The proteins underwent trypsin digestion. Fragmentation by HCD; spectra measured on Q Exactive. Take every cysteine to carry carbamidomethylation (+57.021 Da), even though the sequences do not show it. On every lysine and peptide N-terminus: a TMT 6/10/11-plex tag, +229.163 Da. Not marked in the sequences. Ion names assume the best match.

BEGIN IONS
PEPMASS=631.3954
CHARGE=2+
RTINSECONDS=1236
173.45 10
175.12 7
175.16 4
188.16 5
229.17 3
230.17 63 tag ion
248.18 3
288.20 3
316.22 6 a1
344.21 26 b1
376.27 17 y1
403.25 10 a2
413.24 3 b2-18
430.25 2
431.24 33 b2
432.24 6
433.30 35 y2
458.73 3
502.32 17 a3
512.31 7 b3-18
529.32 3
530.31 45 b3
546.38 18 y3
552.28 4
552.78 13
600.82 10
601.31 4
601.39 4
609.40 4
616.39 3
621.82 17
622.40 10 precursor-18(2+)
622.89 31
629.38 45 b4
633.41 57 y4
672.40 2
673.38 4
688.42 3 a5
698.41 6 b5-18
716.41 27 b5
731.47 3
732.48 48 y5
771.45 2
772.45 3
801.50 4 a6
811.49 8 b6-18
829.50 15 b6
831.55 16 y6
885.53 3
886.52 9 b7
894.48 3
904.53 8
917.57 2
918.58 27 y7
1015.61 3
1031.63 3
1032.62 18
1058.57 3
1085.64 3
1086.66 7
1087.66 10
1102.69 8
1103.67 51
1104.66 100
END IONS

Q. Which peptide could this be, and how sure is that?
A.
#1 NSVVSLGK (confident)

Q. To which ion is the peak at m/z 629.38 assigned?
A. m/z 629.38 corresponds to b4, i.e. the first 4 residues (NSVV), charge 1+.

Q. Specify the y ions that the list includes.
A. y1, y2, y3, y4, y5, y6 and y7.